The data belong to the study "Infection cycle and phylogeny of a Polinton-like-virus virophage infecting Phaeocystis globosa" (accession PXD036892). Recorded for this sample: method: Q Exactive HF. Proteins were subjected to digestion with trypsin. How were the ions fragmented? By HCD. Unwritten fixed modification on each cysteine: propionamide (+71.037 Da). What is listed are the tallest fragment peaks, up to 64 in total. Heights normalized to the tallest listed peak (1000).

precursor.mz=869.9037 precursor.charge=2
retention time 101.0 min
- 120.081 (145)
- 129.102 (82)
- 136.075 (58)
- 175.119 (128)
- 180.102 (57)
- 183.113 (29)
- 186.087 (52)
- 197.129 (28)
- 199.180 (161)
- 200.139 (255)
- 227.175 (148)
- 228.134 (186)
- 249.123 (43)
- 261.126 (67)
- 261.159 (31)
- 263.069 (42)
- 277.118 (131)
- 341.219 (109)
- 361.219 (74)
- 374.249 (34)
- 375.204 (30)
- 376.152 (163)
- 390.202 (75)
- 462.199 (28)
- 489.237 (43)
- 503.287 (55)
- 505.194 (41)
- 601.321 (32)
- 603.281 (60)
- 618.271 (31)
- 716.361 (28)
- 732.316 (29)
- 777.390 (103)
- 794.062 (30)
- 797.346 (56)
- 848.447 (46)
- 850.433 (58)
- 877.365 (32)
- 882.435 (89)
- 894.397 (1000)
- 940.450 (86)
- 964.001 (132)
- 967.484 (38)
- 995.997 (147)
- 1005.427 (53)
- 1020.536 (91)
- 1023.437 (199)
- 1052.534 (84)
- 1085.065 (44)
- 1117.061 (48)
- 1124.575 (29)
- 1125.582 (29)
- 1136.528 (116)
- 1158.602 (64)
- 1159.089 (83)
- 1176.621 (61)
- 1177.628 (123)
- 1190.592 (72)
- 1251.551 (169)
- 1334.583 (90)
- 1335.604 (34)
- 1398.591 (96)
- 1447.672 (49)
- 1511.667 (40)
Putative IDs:
  NILM(+15.99)DLEPGTM(+31.99)DSVR	0.85
Modifications: oxidation on M4 and dioxidation on M11 | Chemical formula: C70H119N19O28S2 | Precursor error: +0.9 ppm | Share of listed intensity explained: 58% | Observed mass: 1737.793 Da | Order not fixed by the main ion series: N1-I2, G9-D12, S13-V14
Explained peaks: y1+ = 175.119 | y3+ = 361.219 | y7+ = 797.346 | y8+ = 894.397 | y9+ = 1023.437 | y10+ = 1136.528 | y11+ = 1251.551 | y12+ = 1398.591 | y13+ = 1511.667 | b2+ = 228.134 | b3+ = 341.219 | b5+ = 603.281 | b6+ = 716.361 | y8-NH3+ = 877.365 | y9-H2O+ = 1005.427 | y12-CH4SO+ = 1334.583 | y13-CH4SO+ = 1447.672 | a2+ = 200.139 | internal-IL-CO = 199.180 | internal-IL = 227.175 | internal-LM(+15.99) = 261.126 | internal-M(+15.99)D = 263.069 | internal-LM(+15.99)D = 376.152 | internal-ILM(+15.99)D = 489.237 | internal-M(+15.99)DLE = 505.194